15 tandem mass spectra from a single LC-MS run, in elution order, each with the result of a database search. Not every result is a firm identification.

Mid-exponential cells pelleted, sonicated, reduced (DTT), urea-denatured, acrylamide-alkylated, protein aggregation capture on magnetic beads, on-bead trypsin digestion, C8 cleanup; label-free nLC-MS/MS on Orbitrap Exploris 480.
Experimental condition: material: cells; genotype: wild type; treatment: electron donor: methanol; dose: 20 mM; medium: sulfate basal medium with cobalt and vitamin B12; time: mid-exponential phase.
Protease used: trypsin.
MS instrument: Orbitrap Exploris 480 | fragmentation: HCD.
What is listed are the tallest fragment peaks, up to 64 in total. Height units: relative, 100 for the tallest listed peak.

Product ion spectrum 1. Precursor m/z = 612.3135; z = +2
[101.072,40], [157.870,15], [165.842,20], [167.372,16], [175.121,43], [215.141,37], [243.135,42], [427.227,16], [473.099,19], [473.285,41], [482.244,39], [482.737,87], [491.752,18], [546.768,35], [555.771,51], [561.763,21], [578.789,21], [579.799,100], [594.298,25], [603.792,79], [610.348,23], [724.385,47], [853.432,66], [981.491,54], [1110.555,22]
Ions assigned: y1 +R at 175.121 | y4 +QAV at 473.285 | y5 +H at 610.348 | y6 +N at 724.385 | y7 +E at 853.432 | y8 +Q at 981.491 | y9++ +E at 555.771 | b2 +LE at 243.135 | y8-H2O++ at 482.244 | y8-NH3++ at 482.737 | y9-H2O++ at 546.768 | a2 at 215.141 | imm. Q at 101.072
ID: LEQENHQAVR, probability 99%
Elemental formula: C50H82N18O18
Calculated monoisotopic mass: 1222.6054 Da
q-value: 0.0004

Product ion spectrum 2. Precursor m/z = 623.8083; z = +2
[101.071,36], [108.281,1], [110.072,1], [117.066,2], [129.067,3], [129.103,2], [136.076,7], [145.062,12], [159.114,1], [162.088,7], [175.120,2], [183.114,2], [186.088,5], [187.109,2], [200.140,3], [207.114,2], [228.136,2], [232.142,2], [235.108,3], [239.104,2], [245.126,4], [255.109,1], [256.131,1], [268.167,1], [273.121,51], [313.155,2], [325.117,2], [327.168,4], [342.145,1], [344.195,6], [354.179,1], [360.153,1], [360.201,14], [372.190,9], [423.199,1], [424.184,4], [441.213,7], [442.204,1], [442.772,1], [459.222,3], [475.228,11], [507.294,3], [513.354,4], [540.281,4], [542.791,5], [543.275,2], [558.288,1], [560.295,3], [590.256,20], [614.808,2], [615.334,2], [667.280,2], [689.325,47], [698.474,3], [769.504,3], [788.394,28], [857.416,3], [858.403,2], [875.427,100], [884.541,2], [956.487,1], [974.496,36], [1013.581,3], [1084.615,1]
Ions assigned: y1 +R at 175.120 | y2 +G at 232.142 | y3 +Q at 360.201 | y4 +D at 475.228 | y5 +D at 590.256 | y6 +V at 689.325 | y7 +V at 788.394 | y8 +S at 875.427 | y9 +V at 974.496 | b2 +SG at 145.062 | b3 +Q at 273.121 | b4 +V at 372.190 | b5 +S at 459.222 | b6 +V at 558.288 | y8-H2O at 857.416 | y8-NH3 at 858.403 | y9-H2O at 956.487 | b3-H2O at 255.109 | b4-H2O at 354.179 | b5-H2O at 441.213 | b6-H2O at 540.281 | a2 at 117.066 | a3 at 245.126 | a4 at 344.195 | prec-H2O++ at 614.808 | internal VS-CO at 159.114 | internal GQ at 186.088 | internal VS at 187.109 | internal QV-CO at 200.140 | internal QV at 228.136 | imm. Q at 101.071
ID: SGQVSVVDDQGR, probability 99%
Elemental formula: C49H83N17O21
Calculated monoisotopic mass: 1245.5949 Da
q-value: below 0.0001

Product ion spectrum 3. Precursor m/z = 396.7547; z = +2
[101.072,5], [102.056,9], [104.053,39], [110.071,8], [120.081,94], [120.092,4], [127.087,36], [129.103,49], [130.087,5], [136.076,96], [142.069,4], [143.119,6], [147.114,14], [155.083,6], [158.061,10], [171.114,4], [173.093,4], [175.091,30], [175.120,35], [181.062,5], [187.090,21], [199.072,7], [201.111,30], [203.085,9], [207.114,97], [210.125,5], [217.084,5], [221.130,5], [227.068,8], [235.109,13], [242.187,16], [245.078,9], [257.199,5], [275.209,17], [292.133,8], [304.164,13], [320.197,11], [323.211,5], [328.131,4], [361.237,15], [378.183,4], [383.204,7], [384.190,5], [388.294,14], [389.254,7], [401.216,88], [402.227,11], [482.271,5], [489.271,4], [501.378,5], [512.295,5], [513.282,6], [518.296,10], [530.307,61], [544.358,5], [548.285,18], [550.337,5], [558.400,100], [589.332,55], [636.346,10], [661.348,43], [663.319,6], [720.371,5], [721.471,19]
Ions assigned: y1 +K at 147.114 | y2 +K at 275.209 | y3 +L at 388.294 | y4 +I at 501.378 | y5 +G at 558.400 | y6 +Y at 721.471 | y6++ at 361.237 | b2 +AY at 235.109 | b3 +G at 292.133 | b5 +IL at 518.296 | y1-H2O at 129.103 | y1-NH3 at 130.087 | y2-H2O at 257.199 | a2 at 207.114 | imm. Y at 136.076
ID: AYGILKK, probability 99%
Elemental formula: C38H65N9O9
Calculated monoisotopic mass: 791.4905 Da
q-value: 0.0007

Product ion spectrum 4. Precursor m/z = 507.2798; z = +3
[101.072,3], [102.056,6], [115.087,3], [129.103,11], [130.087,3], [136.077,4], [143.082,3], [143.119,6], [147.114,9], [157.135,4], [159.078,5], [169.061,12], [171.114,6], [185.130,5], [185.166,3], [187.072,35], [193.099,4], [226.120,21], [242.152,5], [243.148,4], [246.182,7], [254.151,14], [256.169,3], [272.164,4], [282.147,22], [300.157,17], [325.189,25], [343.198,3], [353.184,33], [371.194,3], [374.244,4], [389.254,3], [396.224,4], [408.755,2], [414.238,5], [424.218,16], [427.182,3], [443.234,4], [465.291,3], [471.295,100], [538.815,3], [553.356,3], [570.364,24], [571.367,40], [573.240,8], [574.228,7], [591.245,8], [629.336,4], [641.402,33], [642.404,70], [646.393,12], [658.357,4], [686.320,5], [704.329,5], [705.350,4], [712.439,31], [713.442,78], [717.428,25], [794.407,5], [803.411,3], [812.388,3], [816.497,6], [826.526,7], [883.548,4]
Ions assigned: y1 +K at 147.114 | y3 +NK at 389.254 | y6 +GTV at 646.393 | y7 +A at 717.428 | y8 +V at 816.497 | y8++ at 408.755 | y9++ +I at 465.291 | y10++ +M[+15.9949] at 538.815 | b5 at 591.245 | b6 +I at 704.329 | b7 +V at 803.411 | y1-H2O at 129.103 | y1-NH3 at 130.087 | y4-NH3 at 471.295 | y5-H2O at 571.367 | b4-NH3 at 427.182 | b5-H2O at 573.240 | b5-NH3 at 574.228 | b6-H2O at 686.320 | a1 at 101.072
ID: QSDLM[+15.9949]IVAGTVNKK, probability 99%
Elemental formula: C64H114N18O22S
Calculated monoisotopic mass: 1518.8076 Da
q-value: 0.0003
Probable co-eluting peptide: EGLAAVPQVK (2+, m/z 506.30): b2 at 187.072 | y2 at 246.182 | b3 at 300.157 | b4 at 371.194 | y3 at 374.244 | y5 at 570.364 | y6 at 641.402 | y7 at 712.439

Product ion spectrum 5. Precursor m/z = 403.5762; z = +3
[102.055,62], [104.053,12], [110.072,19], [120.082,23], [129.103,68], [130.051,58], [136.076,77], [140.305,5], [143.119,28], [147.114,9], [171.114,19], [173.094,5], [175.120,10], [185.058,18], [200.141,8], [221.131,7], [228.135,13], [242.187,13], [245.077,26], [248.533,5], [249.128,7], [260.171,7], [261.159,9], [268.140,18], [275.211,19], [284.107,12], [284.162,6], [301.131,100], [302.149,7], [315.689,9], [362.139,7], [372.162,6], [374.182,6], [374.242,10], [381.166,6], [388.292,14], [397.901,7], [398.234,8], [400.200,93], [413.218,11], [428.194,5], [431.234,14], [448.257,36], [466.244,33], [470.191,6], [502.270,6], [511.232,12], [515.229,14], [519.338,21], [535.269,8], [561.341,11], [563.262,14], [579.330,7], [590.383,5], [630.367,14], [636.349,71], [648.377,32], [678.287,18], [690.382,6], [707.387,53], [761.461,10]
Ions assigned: y1 +K at 147.114 | y2 +K at 275.211 | y3 +L at 388.292 | y4 +M at 519.338 | y4++ at 260.171 | y5 +E at 648.377 | y6 +I at 761.461 | b2 +KA at 200.141 | b4 +TF at 448.257 | b5 +I at 561.341 | b6 +E at 690.382 | y1-H2O at 129.103 | y5-H2O at 630.367 | y5-H2O++ at 315.689 | b3-NH3 at 284.162 | b4-NH3 at 431.234 | prec-NH3+++ at 397.901 | internal EMLK at 502.270 | imm. E at 102.055 | imm. M at 104.053 | imm. F at 120.082 | prec-NH3+++ 13C at 398.234
ID: KATFIEMLKK, probability 99%
Elemental formula: C56H97N13O14S
Calculated monoisotopic mass: 1207.6999 Da
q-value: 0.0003
Probable co-eluting peptide: VAGLFSGR (2+, m/z 403.73): b2 at 171.114 | y1 at 175.120 | b3 at 228.135 | y4 at 466.244 | y5 at 579.330 | y6 at 636.349 | y7 at 707.387

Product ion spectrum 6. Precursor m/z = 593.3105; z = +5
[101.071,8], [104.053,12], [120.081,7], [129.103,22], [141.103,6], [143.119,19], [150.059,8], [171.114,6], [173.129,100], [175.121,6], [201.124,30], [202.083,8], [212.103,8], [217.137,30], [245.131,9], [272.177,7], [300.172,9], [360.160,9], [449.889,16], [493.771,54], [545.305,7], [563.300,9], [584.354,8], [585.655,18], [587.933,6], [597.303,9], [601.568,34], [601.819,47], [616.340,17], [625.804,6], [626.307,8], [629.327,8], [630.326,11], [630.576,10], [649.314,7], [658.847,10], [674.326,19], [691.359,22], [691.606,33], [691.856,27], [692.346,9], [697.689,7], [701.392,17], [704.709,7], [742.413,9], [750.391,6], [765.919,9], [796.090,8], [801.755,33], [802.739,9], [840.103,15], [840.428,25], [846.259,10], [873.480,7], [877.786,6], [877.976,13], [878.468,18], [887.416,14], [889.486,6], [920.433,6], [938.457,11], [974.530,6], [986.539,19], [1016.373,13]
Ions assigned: y1 +R at 175.121 | y5 at 616.340 | y7 +EK at 873.480 | y8 +T at 974.530 | y13++ at 701.392 | y17++ at 877.976 | y17+++ at 585.655 | y21+++ at 704.709 | y22+++ +H at 750.391 | y24+++ +PG at 801.755 | y25+++ +D at 840.103 | y26+++ +I at 877.786 | b2 +TV at 201.124 | b20++ at 938.457 | a2 at 173.129 | internal MID at 360.160 | imm. Q at 101.071 | imm. M at 104.053
ID: TVMIDPGHGGKDPGAQGLSGLTEKDVNLR, probability 90%
Elemental formula: C125H208N38O43S
Calculated monoisotopic mass: 2961.4978 Da
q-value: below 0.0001
Probable co-eluting peptide: SNPFINPGDVK (2+, m/z 594.31): b2 at 202.083 | y6 at 629.327 | y7 at 742.413 | y8 at 889.486 | y9 at 986.539

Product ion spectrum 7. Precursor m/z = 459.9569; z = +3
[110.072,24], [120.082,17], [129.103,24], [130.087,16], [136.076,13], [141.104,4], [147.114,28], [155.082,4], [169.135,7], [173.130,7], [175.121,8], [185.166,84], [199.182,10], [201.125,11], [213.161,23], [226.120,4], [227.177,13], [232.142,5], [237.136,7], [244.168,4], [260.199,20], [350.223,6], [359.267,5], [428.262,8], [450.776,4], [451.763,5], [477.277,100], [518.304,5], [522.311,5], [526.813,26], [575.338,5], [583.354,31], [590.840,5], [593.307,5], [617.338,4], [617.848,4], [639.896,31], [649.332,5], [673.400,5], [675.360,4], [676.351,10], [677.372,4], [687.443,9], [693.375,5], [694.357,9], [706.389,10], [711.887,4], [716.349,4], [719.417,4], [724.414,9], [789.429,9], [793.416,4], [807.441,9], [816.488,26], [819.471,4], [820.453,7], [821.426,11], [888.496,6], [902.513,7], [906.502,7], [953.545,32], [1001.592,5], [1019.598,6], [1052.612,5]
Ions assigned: y1 +K at 147.114 | y2 +L at 260.199 | y3 +V at 359.267 | y6 +NIT at 687.443 | y7 +E at 816.488 | y8 +H at 953.545 | y8++ at 477.277 | y9 +V at 1052.612 | y9++ at 526.813 | y10++ +L at 583.354 | y11++ +L at 639.896 | b2 +VL at 213.161 | b9 at 1019.598 | y1-H2O at 129.103 | y1-NH3 at 130.087 | b9-H2O at 1001.592 | a2 at 185.166 | internal TV-CO at 173.130 | internal LL-CO at 199.182 | internal TV at 201.125 | internal LL at 227.177 | internal VH at 237.136 | internal LVH at 350.223 | imm. H at 110.072
ID: VLLVHENITVLK, probability 99%
Elemental formula: C64H112N16O17
Calculated monoisotopic mass: 1376.8391 Da
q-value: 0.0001

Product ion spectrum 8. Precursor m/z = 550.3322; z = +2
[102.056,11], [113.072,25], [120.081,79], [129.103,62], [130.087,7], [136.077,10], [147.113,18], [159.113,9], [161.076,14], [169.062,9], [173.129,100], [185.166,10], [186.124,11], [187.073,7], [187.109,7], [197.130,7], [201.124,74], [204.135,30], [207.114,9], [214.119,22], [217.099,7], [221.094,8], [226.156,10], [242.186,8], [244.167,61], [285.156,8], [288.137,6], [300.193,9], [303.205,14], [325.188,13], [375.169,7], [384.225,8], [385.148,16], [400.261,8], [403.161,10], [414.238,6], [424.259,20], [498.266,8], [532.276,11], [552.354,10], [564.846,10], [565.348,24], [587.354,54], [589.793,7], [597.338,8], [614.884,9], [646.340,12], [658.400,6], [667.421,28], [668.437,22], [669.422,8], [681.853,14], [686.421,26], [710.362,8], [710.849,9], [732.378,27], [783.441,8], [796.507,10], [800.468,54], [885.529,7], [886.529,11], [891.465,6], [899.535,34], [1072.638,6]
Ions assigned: y1 +K at 147.113 | y2 +G at 204.135 | y3 +V at 303.205 | y6 +GNL at 587.354 | y7 +V at 686.421 | y8 +N at 800.468 | y9 +V at 899.535 | b2 +SL at 201.124 | b3 +V at 300.193 | b4 +N at 414.238 | y1-H2O at 129.103 | y1-NH3 at 130.087 | y2-H2O at 186.124 | y2-NH3 at 187.109 | y8-NH3 at 783.441 | a2 at 173.129 | internal GNL at 285.156 | internal VGNL at 384.225
ID: SLVNVGNLVGK, probability 99%
Elemental formula: C48H86N14O15
Calculated monoisotopic mass: 1098.6397 Da
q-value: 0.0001

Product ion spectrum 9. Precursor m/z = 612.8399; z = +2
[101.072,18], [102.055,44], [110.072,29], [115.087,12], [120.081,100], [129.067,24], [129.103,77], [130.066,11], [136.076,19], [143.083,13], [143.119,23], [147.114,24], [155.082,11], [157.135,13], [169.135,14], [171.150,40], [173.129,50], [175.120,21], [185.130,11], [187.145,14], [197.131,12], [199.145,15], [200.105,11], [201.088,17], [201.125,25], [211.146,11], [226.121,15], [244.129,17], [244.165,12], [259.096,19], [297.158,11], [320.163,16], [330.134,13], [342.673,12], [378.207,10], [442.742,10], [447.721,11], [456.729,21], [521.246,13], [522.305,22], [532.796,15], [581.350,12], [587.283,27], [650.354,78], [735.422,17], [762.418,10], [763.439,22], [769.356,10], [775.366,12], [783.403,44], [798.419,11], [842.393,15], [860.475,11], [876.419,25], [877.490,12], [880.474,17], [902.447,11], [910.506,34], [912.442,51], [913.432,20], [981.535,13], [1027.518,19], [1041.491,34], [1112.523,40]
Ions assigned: y1 +K at 147.114 | y6 at 650.354 | y7 +L at 763.439 | y8 +F at 910.506 | y9 +A at 981.535 | b2 +AA at 143.083 | b3 +T at 244.129 | y1-H2O at 129.103 | y3-NH3 at 378.207 | y10-H2O++ at 532.796 | b3-H2O at 226.121 | b4-H2O at 297.158 | a2 at 115.087 | internal TAF at 320.163 | imm. F at 120.081
ID: AATAFLPASTFK, probability 99%
Elemental formula: C58H89N13O16
Calculated monoisotopic mass: 1223.6550 Da
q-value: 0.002

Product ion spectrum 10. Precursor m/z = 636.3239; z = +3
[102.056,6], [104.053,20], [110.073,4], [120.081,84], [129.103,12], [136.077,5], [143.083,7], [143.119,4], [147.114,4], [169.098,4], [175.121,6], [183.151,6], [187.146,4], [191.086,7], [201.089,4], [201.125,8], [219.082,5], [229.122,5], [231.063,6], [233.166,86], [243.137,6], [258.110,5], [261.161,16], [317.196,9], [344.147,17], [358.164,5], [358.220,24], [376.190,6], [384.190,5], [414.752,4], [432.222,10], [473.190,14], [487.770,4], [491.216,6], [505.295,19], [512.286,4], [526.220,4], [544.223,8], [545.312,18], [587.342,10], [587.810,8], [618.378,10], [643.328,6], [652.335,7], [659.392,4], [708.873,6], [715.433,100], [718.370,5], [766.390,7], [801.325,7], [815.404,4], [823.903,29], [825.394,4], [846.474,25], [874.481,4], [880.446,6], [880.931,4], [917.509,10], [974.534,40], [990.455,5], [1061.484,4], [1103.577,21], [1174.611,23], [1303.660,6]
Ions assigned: y1 +K at 147.114 | y4 +AMR at 505.295 | y5 +I at 618.378 | y6 +P at 715.433 | y6++ at 358.220 | y7 +M at 846.474 | y8 +A at 917.509 | y9 +G at 974.534 | y9++ at 487.770 | y10 +E at 1103.577 | y11 +A at 1174.611 | y11++ at 587.810 | y12 +E at 1303.660 | y12++ at 652.335 | y13++ +L at 708.873 | y14++ +D at 766.390 | y15++ +D at 823.903 | y16++ +I at 880.446 | b2 +FI at 261.161 | b3 +D at 376.190 | b4 +D at 491.216 | b9 at 990.455 | b10 +A at 1061.484 | b16++ at 880.931 | y1-H2O at 129.103 | y12-H2O++ at 643.328 | a2 at 233.166 | internal EA at 201.089 | internal ID-CO at 201.125 | internal ID at 229.122 | internal DD at 231.063 | internal LE at 243.137 | internal AEG at 258.110 | internal IDD at 344.147 | internal DLE at 358.164 | internal DDLE at 473.190 | imm. E at 102.056 | imm. M at 104.053 | imm. F at 120.081
ID: FIDDLEAEGAMPIAMRK, probability 99%
Elemental formula: C83H135N21O26S2
Calculated monoisotopic mass: 1905.9329 Da
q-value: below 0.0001

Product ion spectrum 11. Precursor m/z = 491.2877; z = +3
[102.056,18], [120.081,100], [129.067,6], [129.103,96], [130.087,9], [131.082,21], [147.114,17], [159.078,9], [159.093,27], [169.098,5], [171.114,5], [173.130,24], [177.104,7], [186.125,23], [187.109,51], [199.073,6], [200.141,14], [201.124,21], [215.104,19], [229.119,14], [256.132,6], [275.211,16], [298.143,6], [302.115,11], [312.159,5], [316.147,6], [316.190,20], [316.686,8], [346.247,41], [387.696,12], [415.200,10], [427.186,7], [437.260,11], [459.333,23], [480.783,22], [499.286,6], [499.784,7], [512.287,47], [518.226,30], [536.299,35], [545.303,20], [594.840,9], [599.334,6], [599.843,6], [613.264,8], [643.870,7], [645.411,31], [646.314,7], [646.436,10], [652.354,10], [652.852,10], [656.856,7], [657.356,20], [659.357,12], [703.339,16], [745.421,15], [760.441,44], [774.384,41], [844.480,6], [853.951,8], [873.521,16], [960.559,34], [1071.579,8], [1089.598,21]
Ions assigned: y6 at 745.421 | y7 +V at 844.480 | y11++ at 643.870 | b2 +GK at 186.125 | b2-NH3 at 169.098 | imm. E at 102.056
ID: GKLESLVDDLVKR, probability 55%
Probable co-eluting peptide: AGKPTGFDVESLDWIAKK (4+, m/z 491.27): b2 at 129.067 | y1 at 147.114 | y3 at 346.247 | y5 at 645.411 | y6 at 760.441 | b8 at 774.384 | y7 at 873.521 | y9 at 1089.598

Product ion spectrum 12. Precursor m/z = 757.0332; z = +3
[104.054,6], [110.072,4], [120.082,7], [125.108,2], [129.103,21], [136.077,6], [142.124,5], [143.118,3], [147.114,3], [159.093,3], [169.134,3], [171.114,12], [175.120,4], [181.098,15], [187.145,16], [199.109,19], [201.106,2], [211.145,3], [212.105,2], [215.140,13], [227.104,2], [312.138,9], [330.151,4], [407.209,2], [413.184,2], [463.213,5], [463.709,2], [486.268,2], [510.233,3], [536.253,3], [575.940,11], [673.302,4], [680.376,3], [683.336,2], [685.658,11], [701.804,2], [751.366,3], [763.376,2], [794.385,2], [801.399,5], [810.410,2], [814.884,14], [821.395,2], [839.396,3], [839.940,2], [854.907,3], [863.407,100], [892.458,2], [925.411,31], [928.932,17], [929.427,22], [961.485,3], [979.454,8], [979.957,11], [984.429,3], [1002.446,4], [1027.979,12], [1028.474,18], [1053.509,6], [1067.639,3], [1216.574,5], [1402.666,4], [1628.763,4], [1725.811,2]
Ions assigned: y1 +R at 175.120 | y3 +TM at 407.209 | y4 +E at 536.253 | y7 +PYE at 925.411 | y7++ at 463.213 | y10 +WYK at 1402.666 | y12 +PE at 1628.763 | y12++ at 814.884 | y13 +P at 1725.811 | y13++ at 863.407 | y14++ +M at 928.932 | y15++ +T at 979.454 | y16++ +P at 1027.979 | y16+++ at 685.658 | b2 +LT at 215.140 | b9 at 1053.509 | b10 +Y at 1216.574 | y13-NH3++ at 854.907 | b13-NH3++ at 794.385 | a2 at 187.145 | prec-NH3+++ at 751.366 | internal TP-CO at 171.114 | internal TP-H2O at 181.098 | internal TP at 199.109 | internal PE at 227.104 | internal PTM-H2O at 312.138 | internal PTM at 330.151 | internal PEW at 413.184 | internal PPEWY at 673.302 | internal PPEWYK at 801.399 | imm. M at 104.054 | imm. Y at 136.077 | imm. W at 159.093 | y14++ 13C at 929.427 | y15++ 13C at 979.957 | y16++ 13C at 1028.474
ID: LTPTMPPEWYKPYEETMR, probability 99%
Elemental formula: C104H153N23O30S2
Calculated monoisotopic mass: 2268.0595 Da
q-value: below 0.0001

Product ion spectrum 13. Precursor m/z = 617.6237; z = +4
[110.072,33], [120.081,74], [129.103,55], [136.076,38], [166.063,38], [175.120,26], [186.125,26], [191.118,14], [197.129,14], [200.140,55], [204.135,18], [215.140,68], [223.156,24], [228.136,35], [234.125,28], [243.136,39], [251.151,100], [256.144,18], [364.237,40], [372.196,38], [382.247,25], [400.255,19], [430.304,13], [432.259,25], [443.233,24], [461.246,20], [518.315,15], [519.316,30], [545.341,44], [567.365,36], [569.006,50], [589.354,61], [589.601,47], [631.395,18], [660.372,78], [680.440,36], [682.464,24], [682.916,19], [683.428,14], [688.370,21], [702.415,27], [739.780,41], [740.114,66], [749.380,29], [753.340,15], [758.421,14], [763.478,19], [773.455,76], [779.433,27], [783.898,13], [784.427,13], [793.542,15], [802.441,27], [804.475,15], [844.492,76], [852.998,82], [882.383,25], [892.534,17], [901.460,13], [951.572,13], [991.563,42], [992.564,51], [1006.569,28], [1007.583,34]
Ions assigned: y2 +GK at 204.135 | y4 +LL at 430.304 | y5 +H at 567.365 | y7 +IL at 793.542 | y13++ at 682.916 | y15++ +GW at 804.475 | y16++ +P at 852.998 | y16+++ at 569.006 | y21+++ at 739.780 | y22++++ +H at 589.354 | b2 +IH at 251.151 | b3 +L at 364.237 | b7 at 763.478 | b7++ at 382.247 | y1-H2O at 129.103 | y2-H2O at 186.125 | y16-NH3++ at 844.492 | b15-H2O++ at 779.433 | a2 at 223.156 | internal LTGK at 400.255 | imm. H at 110.072 | y22++++ 13C at 589.601 | y21+++ 13C at 740.114
ID: IHLTGKLPGWATGKDVILHLLGK, probability 90%
Elemental formula: C116H191N31O28
Calculated monoisotopic mass: 2466.4475 Da
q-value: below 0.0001
Probable co-eluting peptide: ELFALDIASVR (2+, m/z 617.35): y1 at 175.120 | b2 at 243.136 | y4 at 432.259 | b4 at 461.246 | y5 at 545.341 | y6 at 660.372 | y7 at 773.455 | b7 at 802.441 | y9 at 991.563

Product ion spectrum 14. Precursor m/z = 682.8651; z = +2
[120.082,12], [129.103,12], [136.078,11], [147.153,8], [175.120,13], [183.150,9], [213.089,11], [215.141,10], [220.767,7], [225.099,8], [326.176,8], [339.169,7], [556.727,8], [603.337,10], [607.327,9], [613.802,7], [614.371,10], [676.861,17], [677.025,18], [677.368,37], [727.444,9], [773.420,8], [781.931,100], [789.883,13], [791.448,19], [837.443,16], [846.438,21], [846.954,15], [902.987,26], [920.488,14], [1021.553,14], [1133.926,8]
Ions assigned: y1 +R at 175.120 | y5 at 607.327 | y7 +LA at 791.448 | y8 +E at 920.488 | y9 +T at 1021.553 | b2-H2O at 213.089 | b3-H2O at 326.176
ID: ETLTELAAM[+15.9949]LTR, probability 90%
Elemental formula: C57H101N15O21S
Calculated monoisotopic mass: 1363.7017 Da
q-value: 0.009

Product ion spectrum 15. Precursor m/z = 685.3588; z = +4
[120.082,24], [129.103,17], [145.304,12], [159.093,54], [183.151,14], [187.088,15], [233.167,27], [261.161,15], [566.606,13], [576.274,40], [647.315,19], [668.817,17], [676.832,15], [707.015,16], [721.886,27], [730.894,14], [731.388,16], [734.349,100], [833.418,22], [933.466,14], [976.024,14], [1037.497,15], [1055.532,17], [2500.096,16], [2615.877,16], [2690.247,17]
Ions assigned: y5 at 576.274 | y6 +A at 647.315 | y7 +S at 734.349 | y8 +V at 833.418 | b2 +FL at 261.161 | a2 at 233.167 | imm. F at 120.082 | imm. W at 159.093
ID: FLPILGIDPARFDYTWVSASEGQR, probability 60%